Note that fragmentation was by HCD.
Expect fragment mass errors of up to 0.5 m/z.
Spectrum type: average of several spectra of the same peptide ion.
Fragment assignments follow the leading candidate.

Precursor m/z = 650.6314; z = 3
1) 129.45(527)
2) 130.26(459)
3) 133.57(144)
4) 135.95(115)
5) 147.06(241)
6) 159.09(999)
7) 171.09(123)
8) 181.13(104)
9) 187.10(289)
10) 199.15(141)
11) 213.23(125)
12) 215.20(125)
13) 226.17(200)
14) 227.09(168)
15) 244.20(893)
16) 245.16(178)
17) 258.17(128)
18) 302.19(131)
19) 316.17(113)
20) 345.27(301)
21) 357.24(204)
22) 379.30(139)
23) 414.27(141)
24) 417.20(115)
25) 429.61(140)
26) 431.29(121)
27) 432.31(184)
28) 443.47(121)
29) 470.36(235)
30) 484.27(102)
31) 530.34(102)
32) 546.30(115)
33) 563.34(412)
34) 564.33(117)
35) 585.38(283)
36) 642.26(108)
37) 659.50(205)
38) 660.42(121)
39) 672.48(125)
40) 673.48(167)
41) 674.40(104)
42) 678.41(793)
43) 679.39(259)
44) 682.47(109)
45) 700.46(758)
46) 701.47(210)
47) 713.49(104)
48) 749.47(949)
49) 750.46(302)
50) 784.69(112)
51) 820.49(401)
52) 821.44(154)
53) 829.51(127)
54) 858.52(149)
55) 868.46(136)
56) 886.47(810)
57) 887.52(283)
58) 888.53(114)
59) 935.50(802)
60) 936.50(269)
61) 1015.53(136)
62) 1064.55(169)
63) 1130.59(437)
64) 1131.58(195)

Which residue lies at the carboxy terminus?
It is lysine (K).

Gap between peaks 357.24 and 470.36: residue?
The residue matching the gap of 113.12 is leucine or isoleucine (L/I), residue mass 113.08.

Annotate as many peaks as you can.
- 147.06: y1+
- 159.09: imm W
- 226.17: y2-H2O+
- 244.20: y2+
- 345.27: y3+
- 357.24: b3+
- 414.27: y4-H2O+
- 432.31: y4+
- 470.36: b4+
- 546.30: y5-NH3+
- 563.34: y5+
- 564.33: y5+ 13C
- 585.38: b5+
- 678.41: y6+
- 679.39: y6+ 13C
- 682.47: b6-H2O+
- 700.46: b6+
- 701.47: b6+ 13C
- 749.47: y7+
- 750.46: y7+ 13C
- 820.49: y8+
- 821.44: y8+ 13C
- 858.52: a7+
- 868.46: b7-H2O+
- 886.47: b7+
- 887.52: b7+ 13C
- 935.50: y9+
- 936.50: y9+ 13C
- 1015.53: b8+
- 1064.55: y10+
- 1130.59: b9+
- 1131.58: b9+ 13C

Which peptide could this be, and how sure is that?
KVELDDWEDAADMSTPK
Estimated confidence: 99%

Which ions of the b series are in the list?
b3, b4, b5, b6, b7, b8 and b9.

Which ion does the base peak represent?
m/z 159.09 is assigned as imm W, that is, the immonium ion of tryptophan.